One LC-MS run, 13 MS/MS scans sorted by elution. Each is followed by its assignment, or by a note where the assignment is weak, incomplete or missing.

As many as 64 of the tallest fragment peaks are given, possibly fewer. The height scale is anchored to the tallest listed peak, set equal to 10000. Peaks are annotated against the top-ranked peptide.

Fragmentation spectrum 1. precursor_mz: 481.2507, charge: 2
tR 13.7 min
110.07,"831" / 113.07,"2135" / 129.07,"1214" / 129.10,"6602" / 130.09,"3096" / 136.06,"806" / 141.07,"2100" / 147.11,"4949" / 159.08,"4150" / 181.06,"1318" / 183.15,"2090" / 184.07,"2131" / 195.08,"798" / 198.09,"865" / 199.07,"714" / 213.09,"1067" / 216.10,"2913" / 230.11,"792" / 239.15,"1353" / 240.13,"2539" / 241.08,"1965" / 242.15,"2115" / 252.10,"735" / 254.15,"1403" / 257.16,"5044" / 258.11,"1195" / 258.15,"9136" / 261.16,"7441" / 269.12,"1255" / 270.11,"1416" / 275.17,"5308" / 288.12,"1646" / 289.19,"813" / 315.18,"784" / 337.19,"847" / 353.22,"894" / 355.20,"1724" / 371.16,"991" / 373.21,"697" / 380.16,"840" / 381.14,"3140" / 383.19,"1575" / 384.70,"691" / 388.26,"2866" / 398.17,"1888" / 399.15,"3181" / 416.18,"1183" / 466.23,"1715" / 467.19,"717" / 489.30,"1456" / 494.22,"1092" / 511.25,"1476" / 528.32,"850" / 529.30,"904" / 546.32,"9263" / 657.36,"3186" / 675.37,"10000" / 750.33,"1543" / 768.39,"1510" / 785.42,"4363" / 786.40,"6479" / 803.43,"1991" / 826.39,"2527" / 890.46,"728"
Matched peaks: 147.11 y1 +K | 275.17 y2 +Q | 388.26 y3 +I | 489.30 y4 +T | 546.32 y5 +G | 675.37 y6 +E | 803.43 y7 +Q | 890.46 y8 +S | 159.08 b2 +AS | 416.18 b4 +QE | 129.10 y1-H2O | 130.09 y1-NH3 | 257.16 y2-H2O | 258.15 y2-NH3 | 528.32 y5-H2O | 529.30 y5-NH3 | 657.36 y6-H2O | 785.42 y7-H2O | 786.40 y7-NH3 | 141.07 b2-H2O | 269.12 b3-H2O | 270.11 b3-NH3 | 398.17 b4-H2O | 399.15 b4-NH3 | 198.09 internal-SQ-H2O | 216.10 internal-SQ | 230.11 internal-QE-CO | 242.15 internal-IQ | 258.11 internal-QE | 288.12 internal-EGT
Proposed sequence: ASQEGTIQK - near certain
Molecular formula: C39H68N12O16; Monoisotopic mass: 960.4876 Da; Cleavages seen: 8 of 8; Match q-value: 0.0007

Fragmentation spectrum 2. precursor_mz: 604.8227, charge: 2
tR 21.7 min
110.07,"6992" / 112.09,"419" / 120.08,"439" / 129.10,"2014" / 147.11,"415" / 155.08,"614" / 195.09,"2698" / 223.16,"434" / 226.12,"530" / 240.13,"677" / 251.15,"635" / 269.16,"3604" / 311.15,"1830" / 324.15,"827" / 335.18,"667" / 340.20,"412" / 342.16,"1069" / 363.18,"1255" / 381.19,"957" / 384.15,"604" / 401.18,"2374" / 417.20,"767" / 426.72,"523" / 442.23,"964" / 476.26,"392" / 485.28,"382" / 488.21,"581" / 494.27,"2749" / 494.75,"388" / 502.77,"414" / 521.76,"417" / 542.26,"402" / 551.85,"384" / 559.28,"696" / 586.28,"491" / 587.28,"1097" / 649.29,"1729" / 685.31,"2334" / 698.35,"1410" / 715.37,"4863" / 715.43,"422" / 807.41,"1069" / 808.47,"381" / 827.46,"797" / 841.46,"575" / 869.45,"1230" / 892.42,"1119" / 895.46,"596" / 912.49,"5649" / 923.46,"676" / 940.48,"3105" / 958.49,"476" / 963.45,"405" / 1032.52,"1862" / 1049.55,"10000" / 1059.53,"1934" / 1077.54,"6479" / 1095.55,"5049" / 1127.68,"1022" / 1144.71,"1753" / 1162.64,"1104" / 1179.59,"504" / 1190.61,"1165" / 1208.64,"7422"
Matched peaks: 269.16 y2 +HL | 340.20 y3 +A | 494.27 y5 +PG | 808.47 y8 +SVK | 401.18 b3 +RED | 488.21 b4 +S | 587.28 b5 +V | 715.37 b6 +K | 869.45 b8 +PG | 940.48 b9 +A | 1077.54 b10 +H | 251.15 y2-H2O | 384.15 b3-NH3 | 698.35 b6-NH3 | 426.72 b8-NH3++ | 923.46 b9-NH3 | 1059.53 b10-H2O | 559.28 a5 | 841.46 a8 | 912.49 a9 | 1049.55 a10 | 1208.64 prec | 226.12 internal-PGA | 363.18 internal-PGAH | 110.07 H immonium | 112.09 R-NH3 immonium
Proposed sequence: REDSVKPGAHL - near certain
Molecular formula: C51H85N17O17; Monoisotopic mass: 1207.6309 Da; Cleavages seen: 7 of 10; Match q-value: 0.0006

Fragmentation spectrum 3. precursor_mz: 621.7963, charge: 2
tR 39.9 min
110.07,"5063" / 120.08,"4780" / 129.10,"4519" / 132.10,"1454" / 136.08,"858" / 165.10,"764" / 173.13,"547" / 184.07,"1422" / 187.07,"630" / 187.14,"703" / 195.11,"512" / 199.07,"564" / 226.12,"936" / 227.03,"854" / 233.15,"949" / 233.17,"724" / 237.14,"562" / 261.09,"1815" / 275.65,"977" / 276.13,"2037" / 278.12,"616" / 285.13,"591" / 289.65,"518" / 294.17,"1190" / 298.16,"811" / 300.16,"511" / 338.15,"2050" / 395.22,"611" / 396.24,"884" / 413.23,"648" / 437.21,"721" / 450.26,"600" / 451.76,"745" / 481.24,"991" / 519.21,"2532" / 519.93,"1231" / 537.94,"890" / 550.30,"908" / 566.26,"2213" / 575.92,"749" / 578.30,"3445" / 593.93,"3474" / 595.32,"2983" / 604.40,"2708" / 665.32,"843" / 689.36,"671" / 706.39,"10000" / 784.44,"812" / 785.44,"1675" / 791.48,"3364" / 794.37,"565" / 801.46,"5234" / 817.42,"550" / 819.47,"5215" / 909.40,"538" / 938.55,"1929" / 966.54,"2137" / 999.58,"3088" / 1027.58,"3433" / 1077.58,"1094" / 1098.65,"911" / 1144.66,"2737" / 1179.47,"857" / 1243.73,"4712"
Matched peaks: 132.10 y1 +L | 233.15 y2 +T | 338.15 b3 +AEH | 437.21 b4 +V | 566.26 b5 +E | 665.32 b6 +V | 794.37 b7 +E | 909.40 b8 +D | 110.07 H immonium
Proposed sequence: AEHVEVEDTTL - very likely
Molecular formula: C52H83N13O22; Monoisotopic mass: 1241.5776 Da; Cleavages seen: 8 of 10; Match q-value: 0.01
Probable co-eluting peptide: HRFHKIFQM [z=2] - 278.12 y2 | 294.17 b2 | 578.30 b4 | 706.39 b5 | 819.47 b6 | 966.54 b7

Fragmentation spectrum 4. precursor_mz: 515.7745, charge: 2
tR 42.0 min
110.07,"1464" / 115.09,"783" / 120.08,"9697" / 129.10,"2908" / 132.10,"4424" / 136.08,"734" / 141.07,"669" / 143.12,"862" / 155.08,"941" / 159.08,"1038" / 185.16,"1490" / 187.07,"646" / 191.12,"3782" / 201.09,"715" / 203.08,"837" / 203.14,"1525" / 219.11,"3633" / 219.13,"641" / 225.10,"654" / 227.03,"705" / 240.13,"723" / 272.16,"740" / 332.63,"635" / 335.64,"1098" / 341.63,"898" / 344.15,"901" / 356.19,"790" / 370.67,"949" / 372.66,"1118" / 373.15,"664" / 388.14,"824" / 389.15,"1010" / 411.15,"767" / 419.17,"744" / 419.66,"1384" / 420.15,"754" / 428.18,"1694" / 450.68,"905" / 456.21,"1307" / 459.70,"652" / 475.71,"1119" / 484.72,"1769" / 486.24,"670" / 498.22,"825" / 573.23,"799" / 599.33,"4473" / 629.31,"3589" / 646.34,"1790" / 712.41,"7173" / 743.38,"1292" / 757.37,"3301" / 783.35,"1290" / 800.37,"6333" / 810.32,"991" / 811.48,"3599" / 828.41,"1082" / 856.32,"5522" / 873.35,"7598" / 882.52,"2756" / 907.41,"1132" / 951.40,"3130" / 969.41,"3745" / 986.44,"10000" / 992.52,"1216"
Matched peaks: 132.10 y1 +L | 203.14 y2 +A | 629.31 b5 | 757.37 b6 +Q | 828.41 b7 +A | 240.13 b2-H2O | 498.22 b4-H2O | 370.67 b6-NH3++
Proposed sequence: KEEELQAAL - likely
Probable co-eluting peptide: FAVISRHSL [z=2] - 219.11 b2 | 219.13 y2 | 356.19 y3 | 599.33 y5 | 712.41 y6 | 811.48 y7 | 882.52 y8

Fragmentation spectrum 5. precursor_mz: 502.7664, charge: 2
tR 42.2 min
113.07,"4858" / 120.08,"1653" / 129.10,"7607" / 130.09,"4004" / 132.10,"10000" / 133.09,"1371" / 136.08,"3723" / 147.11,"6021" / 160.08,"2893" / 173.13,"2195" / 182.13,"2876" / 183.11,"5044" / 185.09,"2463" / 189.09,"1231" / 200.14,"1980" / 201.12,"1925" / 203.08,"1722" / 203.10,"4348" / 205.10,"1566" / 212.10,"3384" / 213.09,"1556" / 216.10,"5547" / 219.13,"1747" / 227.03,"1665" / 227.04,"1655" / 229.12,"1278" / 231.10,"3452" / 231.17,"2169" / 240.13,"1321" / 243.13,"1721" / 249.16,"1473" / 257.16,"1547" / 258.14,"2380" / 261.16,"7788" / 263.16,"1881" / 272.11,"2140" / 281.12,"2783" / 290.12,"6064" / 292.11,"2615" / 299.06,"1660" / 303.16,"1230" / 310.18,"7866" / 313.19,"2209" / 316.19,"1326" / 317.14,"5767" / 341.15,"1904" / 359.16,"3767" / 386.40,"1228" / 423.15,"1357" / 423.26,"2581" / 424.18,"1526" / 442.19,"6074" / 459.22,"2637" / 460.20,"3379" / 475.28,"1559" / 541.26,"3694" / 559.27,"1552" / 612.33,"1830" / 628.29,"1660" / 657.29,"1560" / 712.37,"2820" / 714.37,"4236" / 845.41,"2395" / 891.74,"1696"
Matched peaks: 132.10 y1 +L | 231.17 y2 +V | 231.10 b2 +TE | 359.16 b3 +Q | 460.20 b4 +T | 559.27 b5 +V | 213.09 b2-H2O | 341.15 b3-H2O | 442.19 b4-H2O | 541.26 b5-H2O | 628.29 b6-H2O | 203.10 a2
Proposed sequence: TEQTVSQVL - very likely
Molecular formula: C42H73N11O17; Monoisotopic mass: 1003.5186 Da; Cleavages seen: 6 of 8; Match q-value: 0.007

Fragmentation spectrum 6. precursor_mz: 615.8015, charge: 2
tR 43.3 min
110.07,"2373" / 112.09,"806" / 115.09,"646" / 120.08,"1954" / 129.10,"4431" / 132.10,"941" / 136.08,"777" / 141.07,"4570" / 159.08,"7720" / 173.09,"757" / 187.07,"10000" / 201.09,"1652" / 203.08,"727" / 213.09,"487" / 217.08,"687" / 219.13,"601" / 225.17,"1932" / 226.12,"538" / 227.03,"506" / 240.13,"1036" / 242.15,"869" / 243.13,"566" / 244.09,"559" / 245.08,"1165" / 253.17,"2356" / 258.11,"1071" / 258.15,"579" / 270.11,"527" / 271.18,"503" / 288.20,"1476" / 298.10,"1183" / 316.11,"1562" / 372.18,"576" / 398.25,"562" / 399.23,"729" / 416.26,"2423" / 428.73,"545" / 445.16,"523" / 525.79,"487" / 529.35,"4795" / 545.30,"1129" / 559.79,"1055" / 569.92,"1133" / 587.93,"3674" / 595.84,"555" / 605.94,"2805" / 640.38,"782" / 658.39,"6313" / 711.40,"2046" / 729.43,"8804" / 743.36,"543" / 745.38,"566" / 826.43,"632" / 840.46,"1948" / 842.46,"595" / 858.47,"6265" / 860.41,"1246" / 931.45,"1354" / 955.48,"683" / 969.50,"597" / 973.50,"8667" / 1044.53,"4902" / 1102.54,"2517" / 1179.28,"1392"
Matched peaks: 132.10 y1 +L | 288.20 y2 +R | 416.26 y3 +Q | 529.35 y4 +L | 658.39 y5 +E | 729.43 y6 +A | 858.47 y7 +E | 973.50 y8 +D | 1044.53 y9 +A | 187.07 b2 +GE | 258.11 b3 +A | 271.18 y2-NH3 | 398.25 y3-H2O | 399.23 y3-NH3 | 640.38 y5-H2O | 840.46 y7-H2O | 955.48 y8-H2O | 159.08 a2 | 173.09 internal-EA-CO | 201.09 internal-EA | 217.08 internal-DE-CO | 242.15 internal-LQ | 243.13 internal-EL | 245.08 internal-DE | 298.10 internal-EAD-H2O | 316.11 internal-EAD | 445.16 internal-EADE | 112.09 R-NH3 immonium
Proposed sequence: GEADEAELQRL - near certain
Molecular formula: C50H83N15O21; Monoisotopic mass: 1229.5888 Da; Cleavages seen: 9 of 10; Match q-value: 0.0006

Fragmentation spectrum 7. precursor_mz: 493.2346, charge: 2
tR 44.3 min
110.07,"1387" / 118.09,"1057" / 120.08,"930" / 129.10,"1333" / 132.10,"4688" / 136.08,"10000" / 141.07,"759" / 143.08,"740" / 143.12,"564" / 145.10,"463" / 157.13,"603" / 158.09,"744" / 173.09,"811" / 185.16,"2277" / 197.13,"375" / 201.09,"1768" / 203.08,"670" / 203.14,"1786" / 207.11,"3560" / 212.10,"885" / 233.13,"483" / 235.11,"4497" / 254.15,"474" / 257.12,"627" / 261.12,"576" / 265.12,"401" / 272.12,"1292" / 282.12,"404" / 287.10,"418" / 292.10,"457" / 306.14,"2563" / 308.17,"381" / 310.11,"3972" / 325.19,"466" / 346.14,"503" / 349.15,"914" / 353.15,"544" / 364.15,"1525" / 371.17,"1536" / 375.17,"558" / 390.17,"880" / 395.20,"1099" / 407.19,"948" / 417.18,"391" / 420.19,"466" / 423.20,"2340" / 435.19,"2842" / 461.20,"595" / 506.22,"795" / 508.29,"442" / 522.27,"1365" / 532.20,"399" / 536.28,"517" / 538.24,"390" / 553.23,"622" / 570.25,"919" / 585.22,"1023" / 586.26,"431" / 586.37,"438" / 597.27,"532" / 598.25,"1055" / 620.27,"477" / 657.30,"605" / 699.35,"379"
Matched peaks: 132.10 y1 +L | 203.14 y2 +A | 235.11 b2 +YA | 306.14 b3 +A | 435.19 b4 +E | 598.25 b5 +Y | 417.18 b4-H2O | 207.11 a2 | 407.19 a4 | 570.25 a5 | 143.08 internal-AA | 173.09 internal-AE-CO | 201.09 internal-AE | 257.12 internal-ANA | 272.12 internal-AAE | 346.14 internal-AEY-H2O | 349.15 internal-YAN | 364.15 internal-AEY | 420.19 internal-YANA | 136.08 Y immonium
Proposed sequence: YAAEYANAL - very likely
Molecular formula: C45H64N10O15; Monoisotopic mass: 984.4553 Da; Cleavages seen: 6 of 8; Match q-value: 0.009

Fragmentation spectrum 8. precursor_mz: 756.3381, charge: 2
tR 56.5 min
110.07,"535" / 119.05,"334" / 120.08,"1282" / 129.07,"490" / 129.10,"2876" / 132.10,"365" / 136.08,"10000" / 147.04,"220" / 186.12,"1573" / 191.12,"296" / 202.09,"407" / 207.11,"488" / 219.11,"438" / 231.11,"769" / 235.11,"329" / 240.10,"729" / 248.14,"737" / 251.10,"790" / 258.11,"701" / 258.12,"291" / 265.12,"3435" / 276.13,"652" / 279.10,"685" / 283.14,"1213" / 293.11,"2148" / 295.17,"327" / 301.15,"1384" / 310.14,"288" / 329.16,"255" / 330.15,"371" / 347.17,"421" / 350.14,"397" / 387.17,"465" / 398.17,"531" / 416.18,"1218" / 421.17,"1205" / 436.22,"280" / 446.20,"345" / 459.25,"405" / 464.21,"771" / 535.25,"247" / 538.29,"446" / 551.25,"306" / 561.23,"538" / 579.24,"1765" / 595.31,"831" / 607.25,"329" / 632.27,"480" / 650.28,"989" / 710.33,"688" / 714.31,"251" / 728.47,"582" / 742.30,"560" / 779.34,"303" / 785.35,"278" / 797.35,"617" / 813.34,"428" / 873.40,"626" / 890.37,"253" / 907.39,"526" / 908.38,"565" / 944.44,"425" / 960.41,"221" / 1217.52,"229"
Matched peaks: 132.10 y1 +L | 295.17 y2 +Y | 538.29 y4 +KD | 595.31 y5 +G | 710.33 y6 +D | 873.40 y7 +Y | 944.44 y8 +A | 293.11 b2 +YE | 421.17 b3 +Q | 1217.52 b10 | 464.21 y8-NH3++ | 265.12 a2 | 186.12 internal-GK | 191.12 internal-FA-CO | 207.11 internal-AY-CO | 219.11 internal-FA | 235.11 internal-AY | 240.10 internal-EQ-H2O | 248.14 internal-QF-CO | 251.10 internal-YD-CO | 258.11 internal-EQ | 276.13 internal-QF | 279.10 internal-YD | 301.15 internal-DGK | 347.17 internal-QFA | 350.14 internal-AYD | 416.18 internal-DGKD | 120.08 F immonium | 136.08 Y immonium
Proposed sequence: YEQFAYDGKDYL - near certain
Molecular formula: C71H94N14O23; Monoisotopic mass: 1510.6616 Da; Cleavages seen: 9 of 11; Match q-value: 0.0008

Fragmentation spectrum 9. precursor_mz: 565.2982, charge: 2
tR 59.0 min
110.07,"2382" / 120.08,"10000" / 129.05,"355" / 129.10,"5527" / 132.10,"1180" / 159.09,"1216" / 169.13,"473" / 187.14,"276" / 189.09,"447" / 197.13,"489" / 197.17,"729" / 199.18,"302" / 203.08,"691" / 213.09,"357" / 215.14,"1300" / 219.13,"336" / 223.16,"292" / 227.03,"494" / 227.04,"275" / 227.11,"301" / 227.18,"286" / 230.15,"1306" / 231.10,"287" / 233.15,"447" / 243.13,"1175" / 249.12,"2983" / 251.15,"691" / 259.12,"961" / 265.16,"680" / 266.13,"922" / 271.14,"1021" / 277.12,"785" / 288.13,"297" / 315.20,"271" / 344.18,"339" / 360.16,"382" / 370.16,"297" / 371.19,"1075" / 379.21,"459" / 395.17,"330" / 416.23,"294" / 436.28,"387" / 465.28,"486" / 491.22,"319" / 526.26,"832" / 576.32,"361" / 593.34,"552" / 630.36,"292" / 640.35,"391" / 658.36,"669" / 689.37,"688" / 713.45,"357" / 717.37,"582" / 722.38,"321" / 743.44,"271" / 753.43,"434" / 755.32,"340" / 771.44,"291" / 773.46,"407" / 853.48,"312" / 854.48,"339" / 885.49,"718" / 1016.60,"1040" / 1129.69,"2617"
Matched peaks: 132.10 y1 +L | 658.36 y5 | 215.14 b2 +LT | 344.18 b3 +E | 722.38 b6 +QIH | 640.35 y5-H2O | 197.13 b2-H2O | 187.14 a2 | 371.19 internal-EQI | 379.21 internal-QIH | 110.07 H immonium | 120.08 F immonium
Proposed sequence: LTEQIHEFL - toss-up

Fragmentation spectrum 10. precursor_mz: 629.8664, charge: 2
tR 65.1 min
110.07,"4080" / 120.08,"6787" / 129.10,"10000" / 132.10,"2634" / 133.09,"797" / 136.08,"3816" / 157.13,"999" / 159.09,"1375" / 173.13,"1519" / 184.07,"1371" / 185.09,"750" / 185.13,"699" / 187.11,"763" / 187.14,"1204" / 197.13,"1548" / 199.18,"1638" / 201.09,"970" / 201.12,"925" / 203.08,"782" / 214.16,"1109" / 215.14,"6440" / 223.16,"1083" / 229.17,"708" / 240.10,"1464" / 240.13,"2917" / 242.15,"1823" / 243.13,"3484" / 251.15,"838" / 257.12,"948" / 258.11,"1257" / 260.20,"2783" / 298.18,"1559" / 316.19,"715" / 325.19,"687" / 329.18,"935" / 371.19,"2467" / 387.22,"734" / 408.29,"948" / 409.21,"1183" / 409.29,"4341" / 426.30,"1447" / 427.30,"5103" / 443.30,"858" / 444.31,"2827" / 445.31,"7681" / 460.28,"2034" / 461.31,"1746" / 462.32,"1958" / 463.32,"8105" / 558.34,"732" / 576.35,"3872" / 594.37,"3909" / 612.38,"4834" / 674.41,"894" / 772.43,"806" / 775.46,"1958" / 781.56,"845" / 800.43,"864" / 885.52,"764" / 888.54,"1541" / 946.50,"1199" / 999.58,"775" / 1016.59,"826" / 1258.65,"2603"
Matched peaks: 132.10 y1 +L | 260.20 y2 +K | 460.28 y4 +AE | 674.41 y6 +TL | 775.46 y7 +T | 888.54 y8 +L | 1016.59 y9 +Q | 243.13 b2 +IE | 371.19 b3 +Q | 215.14 a2
Proposed sequence: IEQLTTLAEKL - near certain
Molecular formula: C56H99N13O19; Monoisotopic mass: 1257.7180 Da; Cleavages seen: 7 of 10; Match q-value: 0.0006

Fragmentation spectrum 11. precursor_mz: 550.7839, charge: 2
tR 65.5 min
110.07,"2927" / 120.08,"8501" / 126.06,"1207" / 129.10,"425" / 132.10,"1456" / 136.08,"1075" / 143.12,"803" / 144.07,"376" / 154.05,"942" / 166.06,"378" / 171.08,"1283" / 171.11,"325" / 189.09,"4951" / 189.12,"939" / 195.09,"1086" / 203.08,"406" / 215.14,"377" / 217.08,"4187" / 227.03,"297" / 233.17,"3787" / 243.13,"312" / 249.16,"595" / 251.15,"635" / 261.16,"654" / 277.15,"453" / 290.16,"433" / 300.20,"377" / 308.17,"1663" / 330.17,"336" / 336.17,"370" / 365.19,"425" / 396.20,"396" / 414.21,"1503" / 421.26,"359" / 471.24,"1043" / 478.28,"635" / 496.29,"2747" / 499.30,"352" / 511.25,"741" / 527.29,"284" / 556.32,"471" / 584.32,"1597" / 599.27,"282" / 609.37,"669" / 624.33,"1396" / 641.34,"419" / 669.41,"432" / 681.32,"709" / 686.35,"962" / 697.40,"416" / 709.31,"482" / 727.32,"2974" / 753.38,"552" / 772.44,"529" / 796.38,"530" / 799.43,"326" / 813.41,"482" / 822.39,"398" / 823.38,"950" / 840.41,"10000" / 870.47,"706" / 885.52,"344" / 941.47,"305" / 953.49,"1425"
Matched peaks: 953.49 y8 | 261.16 b2 +FL | 511.25 b4 +YS | 753.38 b6 +EL | 840.41 b7 +S | 129.10 y1-H2O | 330.17 y6-H2O++ | 823.38 y7-NH3 | 822.39 b7-H2O | 233.17 a2 | 120.08 F immonium | 136.08 Y immonium
Proposed sequence: FLYSELSNK - long shot

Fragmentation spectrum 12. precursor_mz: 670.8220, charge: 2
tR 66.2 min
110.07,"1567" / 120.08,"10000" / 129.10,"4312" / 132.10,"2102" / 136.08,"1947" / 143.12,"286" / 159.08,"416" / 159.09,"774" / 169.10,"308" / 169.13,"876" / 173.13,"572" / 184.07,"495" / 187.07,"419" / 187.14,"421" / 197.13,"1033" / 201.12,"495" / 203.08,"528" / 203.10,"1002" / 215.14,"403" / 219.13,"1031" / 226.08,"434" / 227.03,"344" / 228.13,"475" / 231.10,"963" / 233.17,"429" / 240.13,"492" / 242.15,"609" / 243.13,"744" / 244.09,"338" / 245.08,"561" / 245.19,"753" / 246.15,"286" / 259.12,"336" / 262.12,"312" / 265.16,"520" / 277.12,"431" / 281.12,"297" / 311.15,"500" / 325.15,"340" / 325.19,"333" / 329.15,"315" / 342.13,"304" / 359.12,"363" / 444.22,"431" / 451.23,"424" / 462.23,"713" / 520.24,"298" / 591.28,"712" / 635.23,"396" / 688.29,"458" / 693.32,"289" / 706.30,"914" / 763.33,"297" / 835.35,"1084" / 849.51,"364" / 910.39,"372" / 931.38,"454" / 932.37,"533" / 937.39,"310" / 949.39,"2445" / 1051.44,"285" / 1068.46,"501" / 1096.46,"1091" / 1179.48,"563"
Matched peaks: 132.10 y1 +L | 245.19 y2 +I | 187.07 b2 +GE | 462.23 b4 +KF | 591.28 b5 +E | 706.30 b6 +D | 835.35 b7 +E | 949.39 b8 +N | 1096.46 b9 +F | 444.22 b4-H2O | 688.29 b6-H2O | 931.38 b8-H2O | 932.37 b8-NH3 | 159.08 a2 | 1068.46 a9 | 226.08 internal-EN-H2O | 244.09 internal-EN | 245.08 internal-ED | 262.12 internal-NF | 277.12 internal-FE | 359.12 internal-DEN | 520.24 internal-KFED | 120.08 F immonium
Proposed sequence: GEKFEDENFIL - near certain
Molecular formula: C61H89N13O21; Monoisotopic mass: 1339.6296 Da; Cleavages seen: 8 of 10; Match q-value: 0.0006

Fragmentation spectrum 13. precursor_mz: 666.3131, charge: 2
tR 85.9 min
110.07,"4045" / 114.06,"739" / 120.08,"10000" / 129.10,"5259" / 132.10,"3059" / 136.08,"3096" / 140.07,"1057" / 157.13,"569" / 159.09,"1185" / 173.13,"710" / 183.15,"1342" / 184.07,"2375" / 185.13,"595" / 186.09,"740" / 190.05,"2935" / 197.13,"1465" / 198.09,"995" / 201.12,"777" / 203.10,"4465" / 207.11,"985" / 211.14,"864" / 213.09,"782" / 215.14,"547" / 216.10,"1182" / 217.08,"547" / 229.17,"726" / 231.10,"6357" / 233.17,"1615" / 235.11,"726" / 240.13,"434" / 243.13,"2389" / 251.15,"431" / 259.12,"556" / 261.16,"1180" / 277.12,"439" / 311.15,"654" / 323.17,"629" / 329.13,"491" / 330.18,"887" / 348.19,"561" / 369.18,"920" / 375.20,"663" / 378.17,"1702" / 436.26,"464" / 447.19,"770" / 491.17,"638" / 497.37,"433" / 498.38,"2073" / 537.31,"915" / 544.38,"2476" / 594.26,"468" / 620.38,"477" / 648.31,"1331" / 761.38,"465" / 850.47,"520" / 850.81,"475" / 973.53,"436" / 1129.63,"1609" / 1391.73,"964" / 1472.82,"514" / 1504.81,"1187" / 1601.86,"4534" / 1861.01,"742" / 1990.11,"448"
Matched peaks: 132.10 y1 +L | 231.10 b2 +TE | 378.17 b3 +F | 243.13 y2-H2O | 213.09 b2-H2O | 203.10 a2 | 330.18 internal-FLS-H2O | 348.19 internal-FLS | 120.08 F immonium
Proposed sequence: TEFLSFMNTEL - toss-up

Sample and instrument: The sample was prepared from Homo sapiens. Frozen tumor tissue homogenized in CHAPS lysis buffer; MHC I complexes immunoprecipitated with W6/32 antibody beads, acid-eluted, peptides desalted on C18 stage tips; label-free nanoLC-MS/MS (C18, positive mode) on Q Exactive HF or Orbitrap Exploris 480. Digestion: none; peptides measured without protease treatment.